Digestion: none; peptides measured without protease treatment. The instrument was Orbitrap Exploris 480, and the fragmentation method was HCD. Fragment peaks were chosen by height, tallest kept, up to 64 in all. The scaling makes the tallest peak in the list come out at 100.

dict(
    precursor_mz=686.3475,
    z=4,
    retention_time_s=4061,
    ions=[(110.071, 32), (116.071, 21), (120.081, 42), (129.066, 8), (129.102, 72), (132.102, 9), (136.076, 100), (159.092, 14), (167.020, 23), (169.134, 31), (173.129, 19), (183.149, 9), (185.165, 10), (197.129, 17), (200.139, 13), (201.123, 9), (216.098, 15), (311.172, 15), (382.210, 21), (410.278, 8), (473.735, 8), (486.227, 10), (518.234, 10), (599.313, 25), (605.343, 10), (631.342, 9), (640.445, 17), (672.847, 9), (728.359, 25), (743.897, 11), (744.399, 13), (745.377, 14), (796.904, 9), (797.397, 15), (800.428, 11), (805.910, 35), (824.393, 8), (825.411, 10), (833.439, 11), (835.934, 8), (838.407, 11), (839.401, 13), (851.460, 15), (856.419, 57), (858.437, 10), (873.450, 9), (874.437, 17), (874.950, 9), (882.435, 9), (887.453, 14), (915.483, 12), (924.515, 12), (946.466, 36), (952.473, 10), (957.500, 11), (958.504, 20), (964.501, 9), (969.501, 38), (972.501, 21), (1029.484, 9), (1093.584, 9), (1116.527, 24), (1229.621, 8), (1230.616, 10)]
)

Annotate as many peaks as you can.
136.076  Imm-Y
856.419  b7
120.081  Imm-F
969.501  b8
805.910  y14++
110.071  Imm-H
169.134  internal PV-CO
599.313  b5
728.359  b6
1116.527  y9
382.210  internal PVNA
173.129  internal IS-CO
197.129  internal PV
311.172  internal PVN
216.098  internal NT
797.397  y14-NH3++
745.377  y6
887.453  y15++
839.401  b7-NH3
838.407  b7-H2O
952.473  b8-NH3
518.234  y4
486.227  b4
1230.616  b10 isotope
882.435  y7
1029.484  y8
796.904  y14-H2O++
201.123  internal IS
1229.621  b10

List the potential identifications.
- KENNIEQIYPVNAISFHNIHNTF (0.99)